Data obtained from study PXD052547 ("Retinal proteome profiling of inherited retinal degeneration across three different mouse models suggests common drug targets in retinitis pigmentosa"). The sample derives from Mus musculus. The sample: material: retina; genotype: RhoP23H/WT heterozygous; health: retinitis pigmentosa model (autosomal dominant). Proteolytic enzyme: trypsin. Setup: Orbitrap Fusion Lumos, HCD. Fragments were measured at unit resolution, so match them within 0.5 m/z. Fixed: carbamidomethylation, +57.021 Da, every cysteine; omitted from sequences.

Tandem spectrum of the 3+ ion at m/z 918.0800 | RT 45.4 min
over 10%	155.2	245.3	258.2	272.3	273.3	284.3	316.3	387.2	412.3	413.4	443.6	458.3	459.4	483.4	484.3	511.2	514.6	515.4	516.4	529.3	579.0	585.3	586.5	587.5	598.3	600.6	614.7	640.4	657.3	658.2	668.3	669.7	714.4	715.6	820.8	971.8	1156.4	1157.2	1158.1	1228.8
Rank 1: DEAAAAAGGEGAAAPGEQAGGAGAEGAAGGEPR with an M+1 precursor
Match confidence: 85%
Alternative assignments: -
Mods: none; Formula: C109H171N37O47; Source protein: Myristoylated alanine-rich C-kinase substrate (Marcks, P26645); Location: 187-219; Organism: Mus musculus; Precursor neutral mass: 2751.218 Da (M+1 peak); Stretches of unproven order: D1-E2, G8-Q18, G20-A27, G29-E31, P32-R33
Ions assigned: 245.3 b2, 258.2 y5^2, 272.3 y2, 316.3 b3, 387.2 b4, 458.3 y4 or b5, 511.2 b6-18, 515.4 y5, 516.4 y5+i, 529.3 b6, 579.0 y14^2, 586.5 y6, 600.6 b7, 614.7 y15^2, 640.4 y7-17 or b8-17, 657.3 y7 or b8, 714.4 y8 or b9, 971.8 y11 or b12, 1156.4 y14